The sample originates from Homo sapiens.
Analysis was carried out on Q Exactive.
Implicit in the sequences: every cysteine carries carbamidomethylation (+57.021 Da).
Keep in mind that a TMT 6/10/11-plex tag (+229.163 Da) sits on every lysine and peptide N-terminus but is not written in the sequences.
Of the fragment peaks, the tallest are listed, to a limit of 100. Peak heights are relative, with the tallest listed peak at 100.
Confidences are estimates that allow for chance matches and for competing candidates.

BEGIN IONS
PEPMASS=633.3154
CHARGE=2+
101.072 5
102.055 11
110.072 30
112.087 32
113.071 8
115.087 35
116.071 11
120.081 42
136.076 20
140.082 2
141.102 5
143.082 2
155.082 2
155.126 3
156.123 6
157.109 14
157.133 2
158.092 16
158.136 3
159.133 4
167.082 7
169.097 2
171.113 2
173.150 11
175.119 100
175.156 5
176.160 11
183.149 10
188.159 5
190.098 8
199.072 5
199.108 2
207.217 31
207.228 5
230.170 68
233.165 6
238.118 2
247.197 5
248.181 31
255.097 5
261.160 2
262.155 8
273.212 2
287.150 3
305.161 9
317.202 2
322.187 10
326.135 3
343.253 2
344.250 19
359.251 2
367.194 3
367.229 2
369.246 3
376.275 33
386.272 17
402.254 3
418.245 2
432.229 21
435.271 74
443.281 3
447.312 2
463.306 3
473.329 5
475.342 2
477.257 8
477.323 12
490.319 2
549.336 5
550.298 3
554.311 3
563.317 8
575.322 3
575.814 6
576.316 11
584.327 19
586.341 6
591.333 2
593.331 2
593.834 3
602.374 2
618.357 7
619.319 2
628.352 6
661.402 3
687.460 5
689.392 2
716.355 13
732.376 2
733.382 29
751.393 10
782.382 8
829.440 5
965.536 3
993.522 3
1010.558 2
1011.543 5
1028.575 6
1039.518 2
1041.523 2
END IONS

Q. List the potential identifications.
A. RYS[Phospho]DIFR
Posterior probability: 99%
Alternatives: none

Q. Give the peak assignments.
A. 112.09 R-NH3 immonium, 120.08 F immonium, 136.08 Y immonium, 157.11 y1-H2O, 158.09 y1-NH3, 175.12 y1, 230.17 intact tag, 305.16 y2-NH3, 322.19 y2, 367.19 b4-H3PO4^2, 386.27 b1, 418.25 y3-NH3, 435.27 y3, 549.34 b2, 550.30 y4, 584.33 precursor-H3PO4^2, 618.36 b3-H3PO4, 619.32 y5-H3PO4, 733.38 b4-H3PO4, 782.38 y6-H3PO4

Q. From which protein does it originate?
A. GEM-interacting protein (GMIP, Q9P107), residues 17 to 23.